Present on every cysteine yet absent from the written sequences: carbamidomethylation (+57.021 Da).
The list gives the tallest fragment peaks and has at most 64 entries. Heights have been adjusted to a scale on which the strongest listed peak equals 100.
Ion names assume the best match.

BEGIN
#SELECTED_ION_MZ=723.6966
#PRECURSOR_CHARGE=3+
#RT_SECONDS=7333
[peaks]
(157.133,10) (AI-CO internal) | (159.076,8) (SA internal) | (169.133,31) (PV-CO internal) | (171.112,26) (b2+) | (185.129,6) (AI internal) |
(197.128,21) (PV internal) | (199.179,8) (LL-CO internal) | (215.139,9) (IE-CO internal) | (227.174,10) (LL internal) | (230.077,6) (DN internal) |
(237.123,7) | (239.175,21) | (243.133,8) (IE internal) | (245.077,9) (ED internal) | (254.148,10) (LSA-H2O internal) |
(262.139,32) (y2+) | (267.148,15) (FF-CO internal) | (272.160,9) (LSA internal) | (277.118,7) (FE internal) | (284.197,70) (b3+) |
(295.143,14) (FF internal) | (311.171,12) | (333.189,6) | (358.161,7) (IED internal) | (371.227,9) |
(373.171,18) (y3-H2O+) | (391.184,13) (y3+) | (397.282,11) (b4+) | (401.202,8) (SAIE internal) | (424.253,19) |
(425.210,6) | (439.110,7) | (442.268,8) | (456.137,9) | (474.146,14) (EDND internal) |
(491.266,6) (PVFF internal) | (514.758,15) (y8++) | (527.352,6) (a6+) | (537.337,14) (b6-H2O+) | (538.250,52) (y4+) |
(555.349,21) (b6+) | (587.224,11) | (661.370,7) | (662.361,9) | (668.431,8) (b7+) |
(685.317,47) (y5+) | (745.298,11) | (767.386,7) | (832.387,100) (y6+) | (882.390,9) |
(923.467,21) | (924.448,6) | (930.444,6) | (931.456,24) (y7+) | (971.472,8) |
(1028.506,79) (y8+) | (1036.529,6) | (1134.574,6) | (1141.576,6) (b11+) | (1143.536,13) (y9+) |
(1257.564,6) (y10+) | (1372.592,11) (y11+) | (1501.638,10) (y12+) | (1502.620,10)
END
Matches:
* GLLLSAIEDNDPVFFFEDK, probability 99%
Modifications: none | Chemical formula: C101H149N21O32 | Monoisotopic mass: 2168.0678 Da | Error: +0.1 ppm | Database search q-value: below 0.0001 | Protein's organism: Bacillus atrophaeus | Observed mass: 2168.068 Da | Order not shown by the fragments: G1-L2, S5-A6, D18-K19

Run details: The sample was prepared from Bacillus atrophaeus ATCC 9372. Sample conditions: strain: ATCC 9372; material: spores; extract: SDS-PAGE single band, trypsin digest. Proteolysis: trypsin. Instrument used: Q Exactive HF.